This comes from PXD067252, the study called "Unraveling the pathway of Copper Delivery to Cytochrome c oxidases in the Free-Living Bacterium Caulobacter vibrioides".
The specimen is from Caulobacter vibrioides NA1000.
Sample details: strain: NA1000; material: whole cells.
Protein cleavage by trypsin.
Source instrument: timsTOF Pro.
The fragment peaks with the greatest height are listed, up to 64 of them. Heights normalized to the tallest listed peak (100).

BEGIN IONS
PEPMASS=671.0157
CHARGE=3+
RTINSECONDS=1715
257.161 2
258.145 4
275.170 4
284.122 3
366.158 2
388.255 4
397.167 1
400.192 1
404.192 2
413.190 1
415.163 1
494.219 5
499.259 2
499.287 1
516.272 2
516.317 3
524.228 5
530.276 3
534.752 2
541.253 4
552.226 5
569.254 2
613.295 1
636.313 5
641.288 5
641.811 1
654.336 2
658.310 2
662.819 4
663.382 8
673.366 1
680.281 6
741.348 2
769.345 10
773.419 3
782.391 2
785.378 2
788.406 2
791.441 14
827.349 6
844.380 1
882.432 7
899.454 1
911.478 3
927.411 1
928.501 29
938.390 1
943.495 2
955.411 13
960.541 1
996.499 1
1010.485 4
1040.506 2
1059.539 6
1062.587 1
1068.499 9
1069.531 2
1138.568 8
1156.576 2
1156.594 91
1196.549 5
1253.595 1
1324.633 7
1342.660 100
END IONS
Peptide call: (-17.03)-QVHAALANVGAPDAEAAPTPK (confidence 0.60); alternatively GEAPGGLWRLSGAGDLAQAGK (confidence 0.05)
Different peptides fit this precursor.
Precursor neutral mass: 2010.025 Da
Fragment matches for the first candidate:
882.432	y9-NH3
788.406	b8
785.378	b17²⁺
741.348	b16-NH3²⁺
499.259	b11-H2O²⁺
996.499	y10
899.454	y9
Probable second peptide in the scan: ADPMHQFQIQK/2 at m/z 671.83, with y2 275.170, b3 284.122, y3 388.255, b4 415.163, y4 516.317, b5 552.226, y5 663.382, b6 680.281, y6 791.441, b7 827.349, y7 928.501, b8 955.411, y8 1059.539, b9 1068.499, y9 1156.594, b10 1196.549